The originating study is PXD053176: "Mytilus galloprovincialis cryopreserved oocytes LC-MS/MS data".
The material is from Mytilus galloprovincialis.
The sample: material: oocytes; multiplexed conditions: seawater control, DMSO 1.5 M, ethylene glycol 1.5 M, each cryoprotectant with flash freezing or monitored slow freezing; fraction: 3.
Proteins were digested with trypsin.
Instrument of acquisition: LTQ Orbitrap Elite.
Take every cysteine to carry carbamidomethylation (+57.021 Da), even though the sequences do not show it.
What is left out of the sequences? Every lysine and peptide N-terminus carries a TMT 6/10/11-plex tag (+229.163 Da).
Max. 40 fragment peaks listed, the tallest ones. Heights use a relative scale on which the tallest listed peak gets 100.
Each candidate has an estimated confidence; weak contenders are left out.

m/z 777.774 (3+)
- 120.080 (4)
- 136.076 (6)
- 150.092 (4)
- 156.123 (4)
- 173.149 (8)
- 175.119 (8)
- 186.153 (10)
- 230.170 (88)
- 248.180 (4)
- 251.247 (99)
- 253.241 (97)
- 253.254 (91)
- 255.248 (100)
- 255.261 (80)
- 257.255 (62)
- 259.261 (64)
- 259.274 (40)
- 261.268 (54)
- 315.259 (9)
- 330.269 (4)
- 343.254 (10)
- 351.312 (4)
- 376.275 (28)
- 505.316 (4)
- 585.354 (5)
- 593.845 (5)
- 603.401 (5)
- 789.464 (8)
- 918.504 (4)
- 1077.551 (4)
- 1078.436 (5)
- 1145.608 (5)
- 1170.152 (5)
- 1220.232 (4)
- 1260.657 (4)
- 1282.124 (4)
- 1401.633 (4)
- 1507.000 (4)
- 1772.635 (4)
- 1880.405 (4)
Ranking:
1. LQNEKDNLEGENLK, very likely
Modified residues: only the fixed ones
Theoretical neutral mass: 2330.3050 Da
Cleavages seen: 8 of 13
Order not fixed by the main ion series: Q2-N3, E4-K5, N7-L8, G10-E11, N12-L13
Peak labels: 230.170: cleaved tag, 315.259: a1, 343.254: b1, 376.275: y1, 585.354: b3, 593.845: b6^2, 603.401: y3, 789.464: y5, 918.504: y6, 1260.657: y9